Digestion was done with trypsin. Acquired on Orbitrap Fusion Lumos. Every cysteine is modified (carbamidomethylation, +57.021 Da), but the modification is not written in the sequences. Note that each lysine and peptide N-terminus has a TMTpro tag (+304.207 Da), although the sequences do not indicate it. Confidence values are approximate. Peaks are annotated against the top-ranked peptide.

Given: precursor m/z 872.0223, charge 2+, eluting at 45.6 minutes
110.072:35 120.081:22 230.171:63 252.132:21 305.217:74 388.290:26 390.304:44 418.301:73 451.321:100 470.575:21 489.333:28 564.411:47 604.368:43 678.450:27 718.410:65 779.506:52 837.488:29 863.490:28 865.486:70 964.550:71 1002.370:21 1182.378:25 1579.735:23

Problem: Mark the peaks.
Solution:
mz,ion
451.321,y1 +K
564.411,y2 +I
678.450,y3 +N
779.506,y4 +T
418.301,b1 +L
489.333,b2 +A
604.368,b3 +D
718.410,b4 +N
865.486,b5 +F
964.550,b6 +V
390.304,a1
837.488,a5
863.490,parent-NH3++
120.081,Imm-F
305.217,intact tag

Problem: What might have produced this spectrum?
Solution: LADNFVTNIK
Estimated confidence: 99%

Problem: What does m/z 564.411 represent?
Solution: Identity of m/z 564.411: y2 - the last 2 residues (IK), charge 1+.